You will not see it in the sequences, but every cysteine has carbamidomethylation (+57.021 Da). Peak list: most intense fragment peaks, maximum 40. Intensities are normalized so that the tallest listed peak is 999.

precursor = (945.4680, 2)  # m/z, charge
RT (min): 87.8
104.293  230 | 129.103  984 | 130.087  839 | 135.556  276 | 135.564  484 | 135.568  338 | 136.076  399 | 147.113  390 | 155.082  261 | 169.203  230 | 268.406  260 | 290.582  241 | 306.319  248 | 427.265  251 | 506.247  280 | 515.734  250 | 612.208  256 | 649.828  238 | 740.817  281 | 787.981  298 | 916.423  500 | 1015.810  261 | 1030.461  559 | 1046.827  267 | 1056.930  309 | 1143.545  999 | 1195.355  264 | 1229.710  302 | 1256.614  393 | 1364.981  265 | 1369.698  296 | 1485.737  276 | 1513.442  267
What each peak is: 147.113: y_1 +K | 506.247: y_4 +ETE | 916.423: b_8 | 1030.461: b_9 +N | 515.734: b_9(2+) | 1143.545: b_10 +I | 129.103: y_1-H2O | 130.087: y_1-NH3
Best candidate: AGMERELENIIQETEK
How sure: 0.90
Next best: none
PTMs: none
Explained intensity: 40%
From protein: Protein OS-9 (Os9, Q8K2C7)
Species: Mus musculus
Residues the ladder does not order: A1-E8, I11-Q12, E13-E15

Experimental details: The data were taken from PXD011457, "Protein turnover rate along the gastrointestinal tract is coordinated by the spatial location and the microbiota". Source organism: Mus musculus. The study measures protein turnover and expression of intestinal epithelial cell proteins in mice by in vivo stable isotope labelling over time. Five intestinal segments are compared, and germ-free mice are compared with conventionally raised mice. Conditions of this sample: fraction: SAX fraction pH 3. Digestion: trypsin. Fragmentation method: HCD.